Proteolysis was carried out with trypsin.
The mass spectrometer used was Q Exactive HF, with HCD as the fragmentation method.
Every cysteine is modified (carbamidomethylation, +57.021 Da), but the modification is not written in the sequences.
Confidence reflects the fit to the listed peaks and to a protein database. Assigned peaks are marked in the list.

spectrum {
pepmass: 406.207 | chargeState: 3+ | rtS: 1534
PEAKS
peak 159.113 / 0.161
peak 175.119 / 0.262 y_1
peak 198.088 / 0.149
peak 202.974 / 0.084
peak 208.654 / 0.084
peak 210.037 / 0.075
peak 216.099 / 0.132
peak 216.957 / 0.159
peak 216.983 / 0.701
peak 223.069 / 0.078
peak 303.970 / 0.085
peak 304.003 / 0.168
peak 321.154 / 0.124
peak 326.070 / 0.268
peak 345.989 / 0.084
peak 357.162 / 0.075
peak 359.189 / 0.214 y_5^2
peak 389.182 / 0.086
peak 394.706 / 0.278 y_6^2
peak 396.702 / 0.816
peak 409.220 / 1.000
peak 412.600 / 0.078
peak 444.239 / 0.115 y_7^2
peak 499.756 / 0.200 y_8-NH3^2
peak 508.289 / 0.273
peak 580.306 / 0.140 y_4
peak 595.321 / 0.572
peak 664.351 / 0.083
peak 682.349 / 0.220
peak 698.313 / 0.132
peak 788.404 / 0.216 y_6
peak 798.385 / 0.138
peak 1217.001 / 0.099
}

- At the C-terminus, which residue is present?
  Arginine, i.e. R.

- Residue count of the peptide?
  The peptide is 10 residues long.

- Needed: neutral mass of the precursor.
  Neutral mass: 1215.599 Da; formula: (m/z − 1.00728) × 3.

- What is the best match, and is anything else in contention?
  NSQVAHEYIR (prob. 99%)